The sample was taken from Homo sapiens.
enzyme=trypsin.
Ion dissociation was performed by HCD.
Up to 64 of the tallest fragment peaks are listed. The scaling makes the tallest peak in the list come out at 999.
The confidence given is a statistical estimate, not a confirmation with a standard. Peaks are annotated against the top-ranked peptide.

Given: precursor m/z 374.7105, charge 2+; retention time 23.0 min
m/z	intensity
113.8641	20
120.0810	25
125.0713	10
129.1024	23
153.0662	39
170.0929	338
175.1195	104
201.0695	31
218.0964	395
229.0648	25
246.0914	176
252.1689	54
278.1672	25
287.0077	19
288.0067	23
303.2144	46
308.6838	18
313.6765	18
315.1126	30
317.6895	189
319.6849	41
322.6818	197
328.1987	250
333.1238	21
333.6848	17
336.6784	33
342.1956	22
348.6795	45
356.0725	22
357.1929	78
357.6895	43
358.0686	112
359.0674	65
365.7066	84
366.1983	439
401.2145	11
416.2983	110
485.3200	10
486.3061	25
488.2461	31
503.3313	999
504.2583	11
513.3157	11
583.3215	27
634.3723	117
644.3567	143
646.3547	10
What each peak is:
y1+	175.1195
a2+	218.0964
b2-NH3+	229.0648
b2+	246.0914
y4++	252.1689
y2+	303.2144
y5-H2O++	308.6838
b3-H2O+	315.1126
y5++	317.6895
b3+	333.1238
p-H2O++	365.7066
p-NH3++	366.1983
y3+	416.2983
y4-H2O+	485.3200
y4-NH3+	486.3061
y4+	503.3313
y5+	634.3723
Match: NMSLKR, 99%
Modifications: none; Calculated monoisotopic mass: 747.4061 Da; Precursor error: +0.4 ppm; Bond coverage: 5 of 5